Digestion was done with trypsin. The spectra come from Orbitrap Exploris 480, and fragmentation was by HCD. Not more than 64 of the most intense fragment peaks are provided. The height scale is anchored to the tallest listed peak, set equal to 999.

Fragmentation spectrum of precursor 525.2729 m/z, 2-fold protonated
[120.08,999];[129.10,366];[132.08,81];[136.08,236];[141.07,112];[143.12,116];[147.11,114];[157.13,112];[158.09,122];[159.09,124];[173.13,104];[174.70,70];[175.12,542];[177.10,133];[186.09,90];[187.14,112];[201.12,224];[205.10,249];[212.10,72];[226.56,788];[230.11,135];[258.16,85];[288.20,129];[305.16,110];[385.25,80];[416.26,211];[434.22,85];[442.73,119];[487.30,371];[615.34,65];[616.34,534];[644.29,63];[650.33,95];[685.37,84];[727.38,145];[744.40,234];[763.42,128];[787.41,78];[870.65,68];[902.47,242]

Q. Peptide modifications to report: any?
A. No, none to report.

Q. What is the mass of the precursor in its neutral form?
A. 1048.531 Da = 2 × (m/z − 1.00728).

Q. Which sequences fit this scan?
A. FGTQEAGALR (high, 99%)

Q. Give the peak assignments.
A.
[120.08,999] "imm. F";[129.10,366] "unassigned";[132.08,81] "unassigned";[136.08,236] "unassigned";[141.07,112] "unassigned";[143.12,116] "unassigned";[147.11,114] "unassigned";[157.13,112] "unassigned";[158.09,122] "y(1)-NH3";[159.09,124] "unassigned";[173.13,104] "unassigned";[174.70,70] "unassigned";[175.12,542] "y(1)";[177.10,133] "a(2)";[186.09,90] "unassigned";[187.14,112] "unassigned";[201.12,224] "unassigned";[205.10,249] "b(2)";[212.10,72] "int. TQ-H2O";[226.56,788] "unassigned";[230.11,135] "int. TQ";[258.16,85] "unassigned";[288.20,129] "y(2)";[305.16,110] "unassigned";[385.25,80] "unassigned";[416.26,211] "y(4)";[434.22,85] "unassigned";[442.73,119] "y(9)-H2O(2+)";[487.30,371] "y(5)";[615.34,65] "unassigned";[616.34,534] "y(6)";[644.29,63] "unassigned";[650.33,95] "unassigned";[685.37,84] "unassigned";[727.38,145] "y(7)-NH3";[744.40,234] "y(7)";[763.42,128] "unassigned";[787.41,78] "unassigned";[870.65,68] "unassigned";[902.47,242] "y(9)"

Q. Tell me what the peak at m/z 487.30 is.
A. The ion at m/z 487.30 is y(5), corresponding to the last 5 residues (AGALR), charge 1+.

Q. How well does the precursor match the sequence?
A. The calculated m/z comes out at 525.2724, for an error of +1.0 ppm.